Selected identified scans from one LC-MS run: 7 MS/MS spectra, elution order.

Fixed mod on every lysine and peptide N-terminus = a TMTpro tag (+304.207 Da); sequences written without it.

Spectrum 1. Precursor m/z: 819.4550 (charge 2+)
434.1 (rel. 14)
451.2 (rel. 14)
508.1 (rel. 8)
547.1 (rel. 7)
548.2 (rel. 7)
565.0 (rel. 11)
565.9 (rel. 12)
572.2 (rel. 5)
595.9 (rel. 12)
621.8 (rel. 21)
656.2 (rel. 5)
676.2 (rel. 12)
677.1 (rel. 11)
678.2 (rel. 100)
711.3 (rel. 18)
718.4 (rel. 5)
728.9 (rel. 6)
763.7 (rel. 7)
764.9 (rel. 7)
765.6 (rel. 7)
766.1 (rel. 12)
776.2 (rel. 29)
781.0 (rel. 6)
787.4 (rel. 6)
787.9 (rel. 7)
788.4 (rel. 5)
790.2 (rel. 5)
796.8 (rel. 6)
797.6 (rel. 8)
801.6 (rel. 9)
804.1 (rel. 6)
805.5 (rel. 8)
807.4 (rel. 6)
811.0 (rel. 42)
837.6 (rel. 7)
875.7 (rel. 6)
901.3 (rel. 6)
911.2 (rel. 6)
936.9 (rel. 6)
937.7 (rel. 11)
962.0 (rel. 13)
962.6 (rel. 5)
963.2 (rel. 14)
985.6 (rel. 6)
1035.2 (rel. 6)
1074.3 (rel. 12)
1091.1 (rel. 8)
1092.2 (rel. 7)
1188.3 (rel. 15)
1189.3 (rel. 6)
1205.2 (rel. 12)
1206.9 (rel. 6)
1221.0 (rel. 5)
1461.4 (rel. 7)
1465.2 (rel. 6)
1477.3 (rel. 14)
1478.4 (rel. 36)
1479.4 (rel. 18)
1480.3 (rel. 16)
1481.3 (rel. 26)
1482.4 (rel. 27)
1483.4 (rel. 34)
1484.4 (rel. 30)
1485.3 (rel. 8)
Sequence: ELESFYNK
Assignment confidence: probable
Formula: C63[13C]14H118N12[15N]4O22 | Precursor error: -0.2 ppm | Matched intensity: 8% | Neutral mass: 1636.895 Da
Ions assigned:
434.1 (rel. 14) b1
451.2 (rel. 14) y1
508.1 (rel. 8) n/a
547.1 (rel. 7) n/a
548.2 (rel. 7) n/a
565.0 (rel. 11) y2
565.9 (rel. 12) n/a
572.2 (rel. 5) n/a
595.9 (rel. 12) n/a
621.8 (rel. 21) n/a
656.2 (rel. 5) n/a
676.2 (rel. 12) b3
677.1 (rel. 11) n/a
678.2 (rel. 100) n/a
711.3 (rel. 18) y3-17
718.4 (rel. 5) n/a
728.9 (rel. 6) n/a
763.7 (rel. 7) n/a
764.9 (rel. 7) n/a
765.6 (rel. 7) n/a
766.1 (rel. 12) n/a
776.2 (rel. 29) n/a
781.0 (rel. 6) n/a
787.4 (rel. 6) n/a
787.9 (rel. 7) n/a
788.4 (rel. 5) n/a
790.2 (rel. 5) n/a
796.8 (rel. 6) n/a
797.6 (rel. 8) n/a
801.6 (rel. 9) n/a
804.1 (rel. 6) n/a
805.5 (rel. 8) n/a
807.4 (rel. 6) n/a
811.0 (rel. 42) n/a
837.6 (rel. 7) n/a
875.7 (rel. 6) n/a
901.3 (rel. 6) n/a
911.2 (rel. 6) n/a
936.9 (rel. 6) n/a
937.7 (rel. 11) n/a
962.0 (rel. 13) n/a
962.6 (rel. 5) n/a
963.2 (rel. 14) n/a
985.6 (rel. 6) n/a
1035.2 (rel. 6) n/a
1074.3 (rel. 12) n/a
1091.1 (rel. 8) n/a
1092.2 (rel. 7) n/a
1188.3 (rel. 15) n/a
1189.3 (rel. 6) n/a
1205.2 (rel. 12) n/a
1206.9 (rel. 6) n/a
1221.0 (rel. 5) n/a
1461.4 (rel. 7) n/a
1465.2 (rel. 6) n/a
1477.3 (rel. 14) n/a
1478.4 (rel. 36) n/a
1479.4 (rel. 18) n/a
1480.3 (rel. 16) n/a
1481.3 (rel. 26) n/a
1482.4 (rel. 27) n/a
1483.4 (rel. 34) n/a
1484.4 (rel. 30) n/a
1485.3 (rel. 8) n/a

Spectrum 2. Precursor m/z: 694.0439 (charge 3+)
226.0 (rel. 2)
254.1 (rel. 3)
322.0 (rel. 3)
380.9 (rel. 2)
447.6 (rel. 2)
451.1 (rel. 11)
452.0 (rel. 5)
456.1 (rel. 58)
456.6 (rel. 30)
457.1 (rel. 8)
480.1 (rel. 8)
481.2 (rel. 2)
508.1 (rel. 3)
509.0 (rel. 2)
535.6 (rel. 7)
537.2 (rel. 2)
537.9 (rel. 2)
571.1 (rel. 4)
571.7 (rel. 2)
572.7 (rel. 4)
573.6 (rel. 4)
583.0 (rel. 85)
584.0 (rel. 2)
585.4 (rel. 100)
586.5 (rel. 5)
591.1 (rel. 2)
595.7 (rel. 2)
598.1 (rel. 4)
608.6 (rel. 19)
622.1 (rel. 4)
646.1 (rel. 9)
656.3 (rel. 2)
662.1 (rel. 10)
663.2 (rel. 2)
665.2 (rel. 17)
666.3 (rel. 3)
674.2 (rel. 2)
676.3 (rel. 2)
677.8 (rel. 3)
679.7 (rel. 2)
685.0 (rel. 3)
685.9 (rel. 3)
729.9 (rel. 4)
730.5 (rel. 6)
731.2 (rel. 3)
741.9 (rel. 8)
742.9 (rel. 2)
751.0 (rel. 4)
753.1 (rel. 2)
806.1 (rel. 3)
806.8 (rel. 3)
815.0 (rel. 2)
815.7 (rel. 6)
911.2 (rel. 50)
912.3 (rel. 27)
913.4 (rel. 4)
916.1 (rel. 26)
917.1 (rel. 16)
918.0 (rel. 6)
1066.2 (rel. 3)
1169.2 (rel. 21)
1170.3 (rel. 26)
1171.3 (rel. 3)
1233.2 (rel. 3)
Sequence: GDNVPEPGVPESFK
Assignment confidence: probable
Formula: C81[13C]14H148N18[15N]4O29 | Precursor error: -1.7 ppm | Matched intensity: 63% | Neutral mass: 2079.110 Da
Ions assigned:
226.0 (rel. 2) y1^2+
254.1 (rel. 3) n/a
322.0 (rel. 3) n/a
380.9 (rel. 2) n/a
447.6 (rel. 2) n/a
451.1 (rel. 11) y1
452.0 (rel. 5) n/a
456.1 (rel. 58) y5^2+
456.6 (rel. 30) n/a
457.1 (rel. 8) n/a
480.1 (rel. 8) n/a
481.2 (rel. 2) n/a
508.1 (rel. 3) n/a
509.0 (rel. 2) n/a
535.6 (rel. 7) b8^2+
537.2 (rel. 2) n/a
537.9 (rel. 2) n/a
571.1 (rel. 4) n/a
571.7 (rel. 2) n/a
572.7 (rel. 4) n/a
573.6 (rel. 4) n/a
583.0 (rel. 85) y8^2+
584.0 (rel. 2) n/a
585.4 (rel. 100) b9^2+
586.5 (rel. 5) n/a
591.1 (rel. 2) b3
595.7 (rel. 2) n/a
598.1 (rel. 4) y2
608.6 (rel. 19) n/a
622.1 (rel. 4) n/a
646.1 (rel. 9) n/a
656.3 (rel. 2) n/a
662.1 (rel. 10) a4
663.2 (rel. 2) n/a
665.2 (rel. 17) n/a
666.3 (rel. 3) n/a
674.2 (rel. 2) n/a
676.3 (rel. 2) n/a
677.8 (rel. 3) n/a
679.7 (rel. 2) n/a
685.0 (rel. 3) y3
685.9 (rel. 3) n/a
729.9 (rel. 4) n/a
730.5 (rel. 6) n/a
731.2 (rel. 3) n/a
741.9 (rel. 8) n/a
742.9 (rel. 2) n/a
751.0 (rel. 4) n/a
753.1 (rel. 2) n/a
806.1 (rel. 3) n/a
806.8 (rel. 3) n/a
815.0 (rel. 2) n/a
815.7 (rel. 6) n/a
911.2 (rel. 50) y5
912.3 (rel. 27) y5 isotope
913.4 (rel. 4) n/a
916.1 (rel. 26) b6
917.1 (rel. 16) b6 isotope
918.0 (rel. 6) n/a
1066.2 (rel. 3) n/a
1169.2 (rel. 21) b9
1170.3 (rel. 26) n/a
1171.3 (rel. 3) n/a
1233.2 (rel. 3) n/a

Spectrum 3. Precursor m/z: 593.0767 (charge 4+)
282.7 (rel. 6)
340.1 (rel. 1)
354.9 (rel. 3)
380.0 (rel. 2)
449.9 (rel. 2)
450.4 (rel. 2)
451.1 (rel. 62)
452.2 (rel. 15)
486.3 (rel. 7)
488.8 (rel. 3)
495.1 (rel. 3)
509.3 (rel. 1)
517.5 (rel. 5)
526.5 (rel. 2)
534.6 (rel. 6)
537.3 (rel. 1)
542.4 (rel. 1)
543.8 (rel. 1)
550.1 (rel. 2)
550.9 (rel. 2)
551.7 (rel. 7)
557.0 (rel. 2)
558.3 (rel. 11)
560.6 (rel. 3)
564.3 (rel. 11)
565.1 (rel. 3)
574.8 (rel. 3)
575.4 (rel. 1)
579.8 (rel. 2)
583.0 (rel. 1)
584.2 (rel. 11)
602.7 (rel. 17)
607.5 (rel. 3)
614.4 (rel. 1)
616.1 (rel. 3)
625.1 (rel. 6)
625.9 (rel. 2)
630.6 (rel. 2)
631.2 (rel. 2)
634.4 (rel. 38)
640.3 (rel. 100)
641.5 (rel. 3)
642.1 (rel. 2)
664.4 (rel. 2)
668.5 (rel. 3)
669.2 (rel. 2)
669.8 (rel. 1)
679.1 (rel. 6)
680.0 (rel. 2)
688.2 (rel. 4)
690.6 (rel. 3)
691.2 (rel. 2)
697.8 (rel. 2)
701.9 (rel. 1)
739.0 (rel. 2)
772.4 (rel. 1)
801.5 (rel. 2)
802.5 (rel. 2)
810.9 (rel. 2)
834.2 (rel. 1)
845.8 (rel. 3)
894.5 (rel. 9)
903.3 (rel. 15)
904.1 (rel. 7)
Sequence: GIQVGTEIM(+15.99)SGPEADIK
Assignment confidence: confident
Formula: C90[13C]14H175N21[15N]4O34S | Precursor error: -1.2 ppm | Matched intensity: 41% | Neutral mass: 2368.278 Da
Ions assigned:
282.7 (rel. 6) y2^2+
340.1 (rel. 1) n/a
354.9 (rel. 3) n/a
380.0 (rel. 2) n/a
449.9 (rel. 2) n/a
450.4 (rel. 2) n/a
451.1 (rel. 62) y1
452.2 (rel. 15) y1 isotope
486.3 (rel. 7) n/a
488.8 (rel. 3) n/a
495.1 (rel. 3) n/a
509.3 (rel. 1) n/a
517.5 (rel. 5) n/a
526.5 (rel. 2) n/a
534.6 (rel. 6) n/a
537.3 (rel. 1) n/a
542.4 (rel. 1) n/a
543.8 (rel. 1) n/a
550.1 (rel. 2) n/a
550.9 (rel. 2) n/a
551.7 (rel. 7) n/a
557.0 (rel. 2) n/a
558.3 (rel. 11) n/a
560.6 (rel. 3) y8^2+
564.3 (rel. 11) y2
565.1 (rel. 3) y2 isotope
574.8 (rel. 3) n/a
575.4 (rel. 1) n/a
579.8 (rel. 2) n/a
583.0 (rel. 1) n/a
584.2 (rel. 11) n/a
602.7 (rel. 17) n/a
607.5 (rel. 3) n/a
614.4 (rel. 1) n/a
616.1 (rel. 3) n/a
625.1 (rel. 6) n/a
625.9 (rel. 2) n/a
630.6 (rel. 2) n/a
631.2 (rel. 2) n/a
634.4 (rel. 38) y9^2+
640.3 (rel. 100) n/a
641.5 (rel. 3) n/a
642.1 (rel. 2) n/a
664.4 (rel. 2) n/a
668.5 (rel. 3) n/a
669.2 (rel. 2) n/a
669.8 (rel. 1) n/a
679.1 (rel. 6) y3
680.0 (rel. 2) y3 isotope
688.2 (rel. 4) b11-18^2+
690.6 (rel. 3) n/a
691.2 (rel. 2) n/a
697.8 (rel. 2) n/a
701.9 (rel. 1) n/a
739.0 (rel. 2) n/a
772.4 (rel. 1) n/a
801.5 (rel. 2) n/a
802.5 (rel. 2) n/a
810.9 (rel. 2) n/a
834.2 (rel. 1) n/a
845.8 (rel. 3) b14^2+
894.5 (rel. 9) b15-18^2+
903.3 (rel. 15) b15^2+
904.1 (rel. 7) n/a

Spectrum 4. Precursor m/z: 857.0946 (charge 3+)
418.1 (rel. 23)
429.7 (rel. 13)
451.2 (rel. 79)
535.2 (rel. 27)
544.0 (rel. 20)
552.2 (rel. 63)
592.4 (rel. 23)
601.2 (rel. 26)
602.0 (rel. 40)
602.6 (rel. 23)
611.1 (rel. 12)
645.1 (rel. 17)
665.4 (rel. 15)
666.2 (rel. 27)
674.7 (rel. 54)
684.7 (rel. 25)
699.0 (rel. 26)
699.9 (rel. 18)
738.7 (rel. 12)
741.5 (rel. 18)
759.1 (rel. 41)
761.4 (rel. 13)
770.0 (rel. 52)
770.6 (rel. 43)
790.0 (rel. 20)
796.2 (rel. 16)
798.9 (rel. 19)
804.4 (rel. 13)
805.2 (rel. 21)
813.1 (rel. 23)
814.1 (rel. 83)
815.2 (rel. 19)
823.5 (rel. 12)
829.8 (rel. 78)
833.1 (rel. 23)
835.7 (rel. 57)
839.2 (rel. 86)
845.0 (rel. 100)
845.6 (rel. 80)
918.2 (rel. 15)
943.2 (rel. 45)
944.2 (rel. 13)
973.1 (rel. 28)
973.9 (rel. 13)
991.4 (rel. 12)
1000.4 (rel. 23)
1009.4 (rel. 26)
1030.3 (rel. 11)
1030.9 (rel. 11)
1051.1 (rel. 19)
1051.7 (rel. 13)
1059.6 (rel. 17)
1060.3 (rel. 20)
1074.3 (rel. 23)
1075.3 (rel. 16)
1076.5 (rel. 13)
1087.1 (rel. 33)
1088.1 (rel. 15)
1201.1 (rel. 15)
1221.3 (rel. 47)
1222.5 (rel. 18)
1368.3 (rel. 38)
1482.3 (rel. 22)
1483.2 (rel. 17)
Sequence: ILNNVDTM(+15.99)FNGSEDM(+15.99)TK
Assignment confidence: confident
Formula: C96[13C]14H179N23[15N]4O38S2 | Precursor error: -3.0 ppm | Matched intensity: 54% | Neutral mass: 2568.262 Da
Ions assigned:
418.1 (rel. 23) b1
429.7 (rel. 13) n/a
451.2 (rel. 79) y1
535.2 (rel. 27) n/a
544.0 (rel. 20) y7^2+
552.2 (rel. 63) y2
592.4 (rel. 23) n/a
601.2 (rel. 26) y8^2+
602.0 (rel. 40) b8-18^2+
602.6 (rel. 23) n/a
611.1 (rel. 12) b8^2+
645.1 (rel. 17) b3
665.4 (rel. 15) n/a
666.2 (rel. 27) n/a
674.7 (rel. 54) y9^2+
684.7 (rel. 25) b9^2+
699.0 (rel. 26) y3
699.9 (rel. 18) n/a
738.7 (rel. 12) n/a
741.5 (rel. 18) b10^2+
759.1 (rel. 41) b4
761.4 (rel. 13) n/a
770.0 (rel. 52) b11^2+
770.6 (rel. 43) n/a
790.0 (rel. 20) n/a
796.2 (rel. 16) n/a
798.9 (rel. 19) y11^2+
804.4 (rel. 13) n/a
805.2 (rel. 21) n/a
813.1 (rel. 23) n/a
814.1 (rel. 83) y4
815.2 (rel. 19) y4 isotope
823.5 (rel. 12) n/a
829.8 (rel. 78) n/a
833.1 (rel. 23) n/a
835.7 (rel. 57) n/a
839.2 (rel. 86) n/a
845.0 (rel. 100) n/a
845.6 (rel. 80) n/a
918.2 (rel. 15) n/a
943.2 (rel. 45) y5
944.2 (rel. 13) y5 isotope
973.1 (rel. 28) b6
973.9 (rel. 13) b6 isotope
991.4 (rel. 12) n/a
1000.4 (rel. 23) n/a
1009.4 (rel. 26) b15^2+
1030.3 (rel. 11) y6
1030.9 (rel. 11) n/a
1051.1 (rel. 19) n/a
1051.7 (rel. 13) n/a
1059.6 (rel. 17) b16^2+
1060.3 (rel. 20) n/a
1074.3 (rel. 23) b7
1075.3 (rel. 16) b7 isotope
1076.5 (rel. 13) y16^2+
1087.1 (rel. 33) y7
1088.1 (rel. 15) y7 isotope
1201.1 (rel. 15) y8
1221.3 (rel. 47) b8
1222.5 (rel. 18) n/a
1368.3 (rel. 38) b9
1482.3 (rel. 22) b10
1483.2 (rel. 17) b10 isotope

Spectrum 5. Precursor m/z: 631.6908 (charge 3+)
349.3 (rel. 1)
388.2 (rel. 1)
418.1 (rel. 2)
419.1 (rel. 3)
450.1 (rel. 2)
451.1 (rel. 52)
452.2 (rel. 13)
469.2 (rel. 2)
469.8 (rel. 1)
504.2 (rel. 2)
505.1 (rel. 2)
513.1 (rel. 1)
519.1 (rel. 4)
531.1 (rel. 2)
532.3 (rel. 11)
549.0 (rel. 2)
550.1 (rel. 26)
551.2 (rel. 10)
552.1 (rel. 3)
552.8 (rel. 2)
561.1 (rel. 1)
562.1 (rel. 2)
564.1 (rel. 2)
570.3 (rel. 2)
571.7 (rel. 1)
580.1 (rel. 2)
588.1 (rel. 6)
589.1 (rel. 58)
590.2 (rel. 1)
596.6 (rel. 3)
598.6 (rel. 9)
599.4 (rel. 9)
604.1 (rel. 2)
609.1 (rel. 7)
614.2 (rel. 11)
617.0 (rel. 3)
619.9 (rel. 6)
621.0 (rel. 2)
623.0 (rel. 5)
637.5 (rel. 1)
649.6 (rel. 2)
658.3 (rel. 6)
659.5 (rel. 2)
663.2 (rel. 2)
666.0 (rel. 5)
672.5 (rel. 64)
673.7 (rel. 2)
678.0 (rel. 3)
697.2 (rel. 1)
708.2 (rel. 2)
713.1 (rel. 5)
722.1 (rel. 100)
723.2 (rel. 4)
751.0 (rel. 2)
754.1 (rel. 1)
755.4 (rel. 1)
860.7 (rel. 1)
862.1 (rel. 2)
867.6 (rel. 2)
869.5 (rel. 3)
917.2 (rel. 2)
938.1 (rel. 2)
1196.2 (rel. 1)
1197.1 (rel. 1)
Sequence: ALVYGESDGFVK
Assignment confidence: confident
Formula: C75[13C]14H139N15[15N]4O25 | Precursor error: -1.8 ppm | Matched intensity: 59% | Neutral mass: 1892.051 Da
Ions assigned:
349.3 (rel. 1) n/a
388.2 (rel. 1) n/a
418.1 (rel. 2) n/a
419.1 (rel. 3) n/a
450.1 (rel. 2) n/a
451.1 (rel. 52) y1
452.2 (rel. 13) y1 isotope
469.2 (rel. 2) b6^2+
469.8 (rel. 1) n/a
504.2 (rel. 2) n/a
505.1 (rel. 2) n/a
513.1 (rel. 1) n/a
519.1 (rel. 4) n/a
531.1 (rel. 2) n/a
532.3 (rel. 11) y2-18
549.0 (rel. 2) n/a
550.1 (rel. 26) y2
551.2 (rel. 10) y2 isotope
552.1 (rel. 3) n/a
552.8 (rel. 2) n/a
561.1 (rel. 1) n/a
562.1 (rel. 2) n/a
564.1 (rel. 2) n/a
570.3 (rel. 2) n/a
571.7 (rel. 1) n/a
580.1 (rel. 2) n/a
588.1 (rel. 6) b3
589.1 (rel. 58) n/a
590.2 (rel. 1) n/a
596.6 (rel. 3) n/a
598.6 (rel. 9) b9^2+
599.4 (rel. 9) n/a
604.1 (rel. 2) n/a
609.1 (rel. 7) n/a
614.2 (rel. 11) n/a
617.0 (rel. 3) n/a
619.9 (rel. 6) n/a
621.0 (rel. 2) n/a
623.0 (rel. 5) n/a
637.5 (rel. 1) n/a
649.6 (rel. 2) n/a
658.3 (rel. 6) n/a
659.5 (rel. 2) n/a
663.2 (rel. 2) n/a
666.0 (rel. 5) n/a
672.5 (rel. 64) b10^2+
673.7 (rel. 2) n/a
678.0 (rel. 3) n/a
697.2 (rel. 1) n/a
708.2 (rel. 2) n/a
713.1 (rel. 5) n/a
722.1 (rel. 100) b11^2+
723.2 (rel. 4) n/a
751.0 (rel. 2) n/a
754.1 (rel. 1) n/a
755.4 (rel. 1) n/a
860.7 (rel. 1) n/a
862.1 (rel. 2) n/a
867.6 (rel. 2) n/a
869.5 (rel. 3) n/a
917.2 (rel. 2) n/a
938.1 (rel. 2) n/a
1196.2 (rel. 1) n/a
1197.1 (rel. 1) n/a

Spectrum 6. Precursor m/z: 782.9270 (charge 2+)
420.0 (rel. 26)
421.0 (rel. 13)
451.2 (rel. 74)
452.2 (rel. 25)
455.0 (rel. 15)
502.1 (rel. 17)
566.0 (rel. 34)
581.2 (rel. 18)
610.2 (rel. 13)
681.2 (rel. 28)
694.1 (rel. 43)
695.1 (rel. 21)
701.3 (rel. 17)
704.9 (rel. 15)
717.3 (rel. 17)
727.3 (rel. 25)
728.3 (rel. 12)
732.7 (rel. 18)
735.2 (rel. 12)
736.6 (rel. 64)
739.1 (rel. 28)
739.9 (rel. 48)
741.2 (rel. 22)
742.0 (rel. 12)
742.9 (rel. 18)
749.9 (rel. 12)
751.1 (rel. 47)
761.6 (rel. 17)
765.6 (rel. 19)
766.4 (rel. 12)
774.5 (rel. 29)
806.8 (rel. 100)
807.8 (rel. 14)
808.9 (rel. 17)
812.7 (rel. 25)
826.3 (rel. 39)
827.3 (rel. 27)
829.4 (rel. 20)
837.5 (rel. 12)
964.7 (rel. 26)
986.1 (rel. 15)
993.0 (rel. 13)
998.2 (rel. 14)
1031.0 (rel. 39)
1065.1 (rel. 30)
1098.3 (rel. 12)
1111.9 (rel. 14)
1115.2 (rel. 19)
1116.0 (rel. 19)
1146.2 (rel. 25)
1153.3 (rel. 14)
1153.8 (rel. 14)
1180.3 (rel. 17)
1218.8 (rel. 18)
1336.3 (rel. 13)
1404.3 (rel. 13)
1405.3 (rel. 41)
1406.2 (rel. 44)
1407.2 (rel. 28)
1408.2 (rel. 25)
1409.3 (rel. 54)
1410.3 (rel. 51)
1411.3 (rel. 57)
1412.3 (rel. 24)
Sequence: DFGDVFEK
Assignment confidence: probable
Formula: C60[13C]14H111N11[15N]4O21 | Precursor error: -2.3 ppm | Matched intensity: 15% | Neutral mass: 1563.839 Da
Ions assigned:
420.0 (rel. 26) b1
421.0 (rel. 13) n/a
451.2 (rel. 74) y1
452.2 (rel. 25) y1 isotope
455.0 (rel. 15) n/a
502.1 (rel. 17) n/a
566.0 (rel. 34) n/a
581.2 (rel. 18) n/a
610.2 (rel. 13) n/a
681.2 (rel. 28) n/a
694.1 (rel. 43) n/a
695.1 (rel. 21) n/a
701.3 (rel. 17) n/a
704.9 (rel. 15) n/a
717.3 (rel. 17) n/a
727.3 (rel. 25) y3
728.3 (rel. 12) y3 isotope
732.7 (rel. 18) n/a
735.2 (rel. 12) n/a
736.6 (rel. 64) n/a
739.1 (rel. 28) b4
739.9 (rel. 48) n/a
741.2 (rel. 22) n/a
742.0 (rel. 12) n/a
742.9 (rel. 18) n/a
749.9 (rel. 12) n/a
751.1 (rel. 47) n/a
761.6 (rel. 17) n/a
765.6 (rel. 19) n/a
766.4 (rel. 12) n/a
774.5 (rel. 29) n/a
806.8 (rel. 100) n/a
807.8 (rel. 14) n/a
808.9 (rel. 17) n/a
812.7 (rel. 25) n/a
826.3 (rel. 39) y4
827.3 (rel. 27) y4 isotope
829.4 (rel. 20) n/a
837.5 (rel. 12) n/a
964.7 (rel. 26) n/a
986.1 (rel. 15) n/a
993.0 (rel. 13) n/a
998.2 (rel. 14) n/a
1031.0 (rel. 39) n/a
1065.1 (rel. 30) n/a
1098.3 (rel. 12) n/a
1111.9 (rel. 14) n/a
1115.2 (rel. 19) n/a
1116.0 (rel. 19) n/a
1146.2 (rel. 25) n/a
1153.3 (rel. 14) n/a
1153.8 (rel. 14) n/a
1180.3 (rel. 17) n/a
1218.8 (rel. 18) n/a
1336.3 (rel. 13) n/a
1404.3 (rel. 13) n/a
1405.3 (rel. 41) n/a
1406.2 (rel. 44) n/a
1407.2 (rel. 28) n/a
1408.2 (rel. 25) n/a
1409.3 (rel. 54) n/a
1410.3 (rel. 51) n/a
1411.3 (rel. 57) n/a
1412.3 (rel. 24) n/a

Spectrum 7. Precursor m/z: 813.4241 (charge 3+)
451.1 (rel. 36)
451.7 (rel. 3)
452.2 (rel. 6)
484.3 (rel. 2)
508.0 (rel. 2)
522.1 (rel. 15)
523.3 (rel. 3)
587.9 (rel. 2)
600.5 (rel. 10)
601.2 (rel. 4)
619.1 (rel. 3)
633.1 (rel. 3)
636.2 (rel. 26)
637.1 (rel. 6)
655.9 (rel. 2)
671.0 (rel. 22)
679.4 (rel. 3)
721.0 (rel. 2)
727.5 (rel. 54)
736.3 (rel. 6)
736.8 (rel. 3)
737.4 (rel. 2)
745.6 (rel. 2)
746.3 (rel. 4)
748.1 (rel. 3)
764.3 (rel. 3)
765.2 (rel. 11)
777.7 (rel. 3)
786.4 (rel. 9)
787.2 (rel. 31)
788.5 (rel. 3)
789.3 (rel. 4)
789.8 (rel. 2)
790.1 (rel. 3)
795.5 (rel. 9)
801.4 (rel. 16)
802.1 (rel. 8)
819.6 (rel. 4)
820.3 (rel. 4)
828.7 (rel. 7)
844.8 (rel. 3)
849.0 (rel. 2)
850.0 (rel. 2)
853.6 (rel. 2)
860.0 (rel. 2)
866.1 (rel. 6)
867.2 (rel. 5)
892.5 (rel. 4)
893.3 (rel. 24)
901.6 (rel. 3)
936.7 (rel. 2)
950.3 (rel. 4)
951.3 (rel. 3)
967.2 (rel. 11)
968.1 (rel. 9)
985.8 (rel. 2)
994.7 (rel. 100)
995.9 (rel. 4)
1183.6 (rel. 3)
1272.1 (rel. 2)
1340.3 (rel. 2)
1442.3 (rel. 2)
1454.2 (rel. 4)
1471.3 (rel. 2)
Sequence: EM(+15.99)TFEEIASITTENAK
Assignment confidence: probable
Formula: C93[13C]14H174N20[15N]4O37S | Precursor error: -1.6 ppm | Matched intensity: 65% | Neutral mass: 2437.250 Da
Ions assigned:
451.1 (rel. 36) y1
451.7 (rel. 3) n/a
452.2 (rel. 6) n/a
484.3 (rel. 2) n/a
508.0 (rel. 2) n/a
522.1 (rel. 15) y2
523.3 (rel. 3) y2 isotope
587.9 (rel. 2) n/a
600.5 (rel. 10) b7^2+
601.2 (rel. 4) n/a
619.1 (rel. 3) n/a
633.1 (rel. 3) n/a
636.2 (rel. 26) y3
637.1 (rel. 6) y3 isotope
655.9 (rel. 2) n/a
671.0 (rel. 22) b9-18^2+ or b9-17^2+
679.4 (rel. 3) n/a
721.0 (rel. 2) n/a
727.5 (rel. 54) b10-18^2+
736.3 (rel. 6) b10^2+
736.8 (rel. 3) n/a
737.4 (rel. 2) n/a
745.6 (rel. 2) n/a
746.3 (rel. 4) n/a
748.1 (rel. 3) n/a
764.3 (rel. 3) n/a
765.2 (rel. 11) y4
777.7 (rel. 3) n/a
786.4 (rel. 9) n/a
787.2 (rel. 31) b11^2+
788.5 (rel. 3) n/a
789.3 (rel. 4) n/a
789.8 (rel. 2) n/a
790.1 (rel. 3) n/a
795.5 (rel. 9) n/a
801.4 (rel. 16) n/a
802.1 (rel. 8) n/a
819.6 (rel. 4) n/a
820.3 (rel. 4) n/a
828.7 (rel. 7) n/a
844.8 (rel. 3) n/a
849.0 (rel. 2) n/a
850.0 (rel. 2) n/a
853.6 (rel. 2) n/a
860.0 (rel. 2) n/a
866.1 (rel. 6) n/a
867.2 (rel. 5) n/a
892.5 (rel. 4) n/a
893.3 (rel. 24) b13-18^2+ or b13-17^2+
901.6 (rel. 3) n/a
936.7 (rel. 2) n/a
950.3 (rel. 4) n/a
951.3 (rel. 3) n/a
967.2 (rel. 11) y6
968.1 (rel. 9) n/a
985.8 (rel. 2) n/a
994.7 (rel. 100) b15^2+
995.9 (rel. 4) n/a
1183.6 (rel. 3) n/a
1272.1 (rel. 2) n/a
1340.3 (rel. 2) n/a
1442.3 (rel. 2) n/a
1454.2 (rel. 4) n/a
1471.3 (rel. 2) n/a

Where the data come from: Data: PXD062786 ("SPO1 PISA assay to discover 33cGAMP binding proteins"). The analysed material came from Bacillus phage SPO1. Infected lysate plus ligand (200 µM) heated 48–58 °C; soluble fraction reduced, alkylated, precipitated, trypsin/LysC digested, TMTpro 16-plex labelled, pooled, high-pH fractionated (6); Orbitrap Eclipse with FAIMS, 180-min nanoLC, SPS-MS3 quantification. Proteins were digested with trypsin. Precursors were fragmented using CID; instrument: Orbitrap Eclipse. Fragment masses are of low resolution, good to about 0.5 m/z.